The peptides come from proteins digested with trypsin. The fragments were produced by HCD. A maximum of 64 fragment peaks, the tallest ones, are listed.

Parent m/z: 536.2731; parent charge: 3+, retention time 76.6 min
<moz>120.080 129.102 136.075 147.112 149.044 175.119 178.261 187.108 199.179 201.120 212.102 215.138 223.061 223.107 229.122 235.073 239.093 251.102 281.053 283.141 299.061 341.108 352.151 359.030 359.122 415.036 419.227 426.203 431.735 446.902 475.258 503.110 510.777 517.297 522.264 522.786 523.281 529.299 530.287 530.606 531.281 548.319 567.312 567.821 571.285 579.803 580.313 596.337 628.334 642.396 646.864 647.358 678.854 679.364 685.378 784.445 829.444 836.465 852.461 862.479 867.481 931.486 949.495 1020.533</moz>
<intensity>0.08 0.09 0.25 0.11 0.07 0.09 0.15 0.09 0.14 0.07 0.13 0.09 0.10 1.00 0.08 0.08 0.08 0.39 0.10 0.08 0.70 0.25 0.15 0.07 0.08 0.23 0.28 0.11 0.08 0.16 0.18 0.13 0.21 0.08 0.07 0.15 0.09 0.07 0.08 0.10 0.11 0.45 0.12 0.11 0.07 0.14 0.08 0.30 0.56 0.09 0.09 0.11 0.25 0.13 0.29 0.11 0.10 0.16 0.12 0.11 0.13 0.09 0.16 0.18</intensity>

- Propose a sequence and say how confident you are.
  SYTPNLM(ox)VHPYLR [99%]

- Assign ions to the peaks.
  136.08: immonium Y
175.12: y1
223.11: a2
251.10: b2
352.15: b3
419.23: y10 3+
522.79: y8 2+
548.32: y4
579.80: y9 2+
596.34: y10-CH4SO 2+
628.33: y10 2+
646.86: y11-CH4SO 2+
678.85: y11 2+
685.38: y5
784.45: y6
867.48: y7-CH4SO
931.49: y7